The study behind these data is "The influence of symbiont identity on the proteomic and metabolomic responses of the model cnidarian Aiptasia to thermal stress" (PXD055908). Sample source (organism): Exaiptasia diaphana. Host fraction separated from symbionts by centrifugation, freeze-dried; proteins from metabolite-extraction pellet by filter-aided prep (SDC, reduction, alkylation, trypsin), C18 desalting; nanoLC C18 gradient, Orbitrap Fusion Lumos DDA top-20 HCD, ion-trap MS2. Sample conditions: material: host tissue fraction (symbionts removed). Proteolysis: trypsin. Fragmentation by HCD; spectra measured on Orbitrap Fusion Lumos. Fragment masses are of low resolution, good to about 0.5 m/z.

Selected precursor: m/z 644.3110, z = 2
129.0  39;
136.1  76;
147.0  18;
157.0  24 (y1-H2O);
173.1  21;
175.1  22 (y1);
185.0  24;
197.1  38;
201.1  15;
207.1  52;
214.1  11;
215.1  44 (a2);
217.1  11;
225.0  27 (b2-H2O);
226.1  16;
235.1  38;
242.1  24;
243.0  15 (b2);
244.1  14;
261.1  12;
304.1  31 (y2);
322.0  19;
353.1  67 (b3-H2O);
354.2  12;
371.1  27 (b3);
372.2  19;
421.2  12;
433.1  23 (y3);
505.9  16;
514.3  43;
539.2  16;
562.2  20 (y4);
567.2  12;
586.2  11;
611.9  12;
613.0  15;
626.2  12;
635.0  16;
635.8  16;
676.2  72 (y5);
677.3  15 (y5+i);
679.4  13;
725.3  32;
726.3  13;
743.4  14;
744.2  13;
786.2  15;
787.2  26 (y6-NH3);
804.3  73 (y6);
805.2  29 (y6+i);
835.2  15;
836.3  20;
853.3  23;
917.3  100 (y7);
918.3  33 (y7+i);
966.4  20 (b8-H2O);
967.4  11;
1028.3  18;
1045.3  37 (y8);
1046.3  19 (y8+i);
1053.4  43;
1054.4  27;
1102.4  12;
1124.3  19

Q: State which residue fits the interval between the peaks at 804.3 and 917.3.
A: A difference of 113.0 is observed; it matches leucine or isoleucine (L/I), residue mass 113.1.

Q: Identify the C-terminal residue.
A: R, arginine.

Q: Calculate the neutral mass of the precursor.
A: 1286.607 Da, where the mass equals 2 times (m/z − 1.00728).

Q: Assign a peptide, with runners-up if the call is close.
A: ELQLQNEEER
Conf.: 99%
Other contenders: -

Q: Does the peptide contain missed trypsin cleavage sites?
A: There are none.

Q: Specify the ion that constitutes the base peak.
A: At m/z 917.3: y7, corresponding to the last 7 residues (LQNEEER), charge 1+.

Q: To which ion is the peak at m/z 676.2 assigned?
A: m/z 676.2 corresponds to y5, i.e. the last 5 residues (NEEER), charge 1+.